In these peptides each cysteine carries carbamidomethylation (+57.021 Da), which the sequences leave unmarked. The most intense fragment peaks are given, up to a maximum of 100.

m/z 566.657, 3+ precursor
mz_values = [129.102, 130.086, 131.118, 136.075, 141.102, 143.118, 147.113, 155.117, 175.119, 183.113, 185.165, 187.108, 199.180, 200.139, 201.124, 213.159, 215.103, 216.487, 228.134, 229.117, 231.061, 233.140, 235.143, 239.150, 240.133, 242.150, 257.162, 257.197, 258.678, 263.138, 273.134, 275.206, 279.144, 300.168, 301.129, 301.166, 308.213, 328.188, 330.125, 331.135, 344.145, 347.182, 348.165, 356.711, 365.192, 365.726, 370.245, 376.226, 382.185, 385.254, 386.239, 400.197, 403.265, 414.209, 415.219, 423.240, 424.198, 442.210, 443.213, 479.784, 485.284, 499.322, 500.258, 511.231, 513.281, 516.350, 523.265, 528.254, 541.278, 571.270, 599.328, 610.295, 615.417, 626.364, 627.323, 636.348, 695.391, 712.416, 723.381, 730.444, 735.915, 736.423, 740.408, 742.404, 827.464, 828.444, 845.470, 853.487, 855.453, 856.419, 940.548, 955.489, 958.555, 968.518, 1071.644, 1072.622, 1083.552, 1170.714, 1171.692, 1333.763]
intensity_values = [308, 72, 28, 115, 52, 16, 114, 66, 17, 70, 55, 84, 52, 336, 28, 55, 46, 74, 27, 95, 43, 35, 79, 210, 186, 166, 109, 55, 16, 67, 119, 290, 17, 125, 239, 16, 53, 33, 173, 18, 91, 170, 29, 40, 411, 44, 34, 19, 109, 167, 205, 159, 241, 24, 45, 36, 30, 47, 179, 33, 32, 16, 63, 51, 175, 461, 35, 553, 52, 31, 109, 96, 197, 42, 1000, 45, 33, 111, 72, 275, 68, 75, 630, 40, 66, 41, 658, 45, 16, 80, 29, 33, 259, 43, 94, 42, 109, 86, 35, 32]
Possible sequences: {"NIHYVIIDDVIQKK": "confident"}
Modifications: none | Formula: C78H128N20O22 | Monoisotopic mass: 1696.9512 Da | Matched intensity: 83% | Backbone bonds with an ion: 12 of 13 | Protein match: BMP family protein (lpp, Q4U3W7) | Residues: 121-134 | Protein's organism: Streptococcus mutans | Residues whose order the peaks leave open: N1-I2
Matched peaks: 627.323 (b(5)); 845.470 (y(7)); 740.408 (b(6)); 528.254 (b(4)); 516.350 (y(4)); 365.192 (b(3)); 200.139 (a(2)); 129.102 (y(1)-H2O); 275.206 (y(2)); 730.444 (y(6)); 958.555 (y(8)); 403.265 (y(3)); 301.129 (int HY); 386.239 (y(3)-NH3); 615.417 (y(5)); 443.213 (int IDDV); 513.281 (int IHYV); 347.182 (b(3)-H2O); 385.254 (y(3)-H2O); 242.150 (int IQ); 400.197 (int HYV); 273.134 (int HY-CO); 136.075 (immonium Y); 147.113 (y(1)); 712.416 (a(6)); 257.162 (int QK); 1083.552 (b(9)); 599.328 (a(5)); 610.295 (b(5)-NH3); 229.117 (int ID); 1071.644 (y(9)); 344.145 (int IDD); 1170.714 (y(10)); 187.108 (int DV-CO); 235.143 (int YV-CO); 736.423 (y(12) 2+ iso1); 723.381 (b(6)-NH3); 130.086 (y(1)-NH3); 735.915 (y(12) 2+); 263.138 (int YV); 827.464 (y(7)-H2O); 500.258 (a(4)); 185.165 (int VI-CO); 257.197 (y(2)-H2O); 213.159 (int VI); 308.213 (y(5) 2+); 511.231 (b(4)-NH3); 215.103 (int DV); 853.487 (b(7)); 365.726 (y(6) 2+); 968.518 (b(8)); 231.061 (int DD); 828.444 (y(7)-NH3); 423.240 (y(7) 2+); 370.245 (int IQK); 328.188 (int DVI); 479.784 (y(8) 2+); 1333.763 (y(11)); 348.165 (b(3)-NH3); 940.548 (y(8)-H2O); 201.124 (int ID-CO); 228.134 (b(2)); 258.678 (y(4) 2+); 499.322 (y(4)-NH3)

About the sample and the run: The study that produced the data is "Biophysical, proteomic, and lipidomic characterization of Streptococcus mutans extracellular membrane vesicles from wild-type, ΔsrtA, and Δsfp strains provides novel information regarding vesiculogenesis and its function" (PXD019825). Taxon: Streptococcus mutans serotype C. Sample details: material: cytoplasmic membrane; medium: Terleckyj defined medium; genotype: srtA deletion. enzyme=trypsin. The spectra were recorded on Q Exactive HF.